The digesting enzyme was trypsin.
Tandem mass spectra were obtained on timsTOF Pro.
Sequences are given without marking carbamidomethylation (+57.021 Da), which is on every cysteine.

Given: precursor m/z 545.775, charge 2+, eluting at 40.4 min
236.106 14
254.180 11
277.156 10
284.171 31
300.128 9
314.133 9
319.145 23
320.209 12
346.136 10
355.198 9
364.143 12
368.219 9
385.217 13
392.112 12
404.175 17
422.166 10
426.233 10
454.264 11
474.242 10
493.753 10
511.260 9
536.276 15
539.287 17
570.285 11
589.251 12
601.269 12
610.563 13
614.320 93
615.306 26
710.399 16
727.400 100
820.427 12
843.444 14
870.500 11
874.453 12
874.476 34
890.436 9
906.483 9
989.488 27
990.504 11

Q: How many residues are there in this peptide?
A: Its length is 9 residues.

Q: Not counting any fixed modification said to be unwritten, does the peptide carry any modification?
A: Modifications to report: none.

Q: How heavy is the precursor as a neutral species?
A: With 1.00728 as the proton mass, (m/z − 1.00728) × 2 = 1089.535 Da.

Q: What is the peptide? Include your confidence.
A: TDFLTQTHK
Confidence: 0.99

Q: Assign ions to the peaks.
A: 727.400 (y6), 614.320 (y5), 874.476 (y7), 284.171 (y2), 989.488 (y8), 385.217 (y3), 364.143 (b3), 346.136 (b3-H2O), 355.198 (y6-H2O 2+)